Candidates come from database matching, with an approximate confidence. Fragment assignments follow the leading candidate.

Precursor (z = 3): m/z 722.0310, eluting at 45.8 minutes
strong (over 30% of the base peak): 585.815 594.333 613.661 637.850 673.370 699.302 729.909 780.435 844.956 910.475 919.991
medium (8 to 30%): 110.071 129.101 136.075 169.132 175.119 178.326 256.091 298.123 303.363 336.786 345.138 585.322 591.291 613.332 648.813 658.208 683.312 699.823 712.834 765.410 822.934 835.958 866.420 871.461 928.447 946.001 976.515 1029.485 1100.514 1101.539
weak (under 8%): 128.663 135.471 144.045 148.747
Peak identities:
175.119	y1 +R
594.333	y11(2+)
637.850	y12(2+) +S
673.370	y13(2+) +A
729.909	y14(2+) +L
780.435	y15(2+) +T
844.956	y16(2+) +E
910.475	y17(2+) +M
946.001	y18(2+) +A
345.138	b4
585.815	y11-17(2+)
835.958	y16-18(2+)
256.091	b3-18
Putative IDs:
1) DSAAMETLASPAPTPQRPAPR [fairly high]
Modified residues: none | Elemental formula: C91H150N28O31S | Monoisotopic mass: 2163.0743 Da | Precursor mass error: -1.4 ppm | Share of listed intensity explained: 50% | Cleavages seen: 9 of 20

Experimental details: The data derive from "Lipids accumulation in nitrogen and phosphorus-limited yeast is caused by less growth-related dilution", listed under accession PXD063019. Species listed for the study: Yarrowia lipolytica and Rhodotorula toruloides. Cryomilled cells lysed in SDS, reduced, NEM-alkylated, methanol-chloroform precipitated, UPS2 spiked, LysC/trypsin digested, medium-pH reverse-phase fractionated into 24 fractions; label-free DDA on nLC-1200 with Orbitrap Fusion Lumos, 90-min gradient. Recorded for this sample: strain: IFO0880; material: cells; method: label-free data-dependent acquisition, Orbitrap Fusion Lumos. Peptides were generated by digestion with trypsin. Acquired with HCD fragmentation.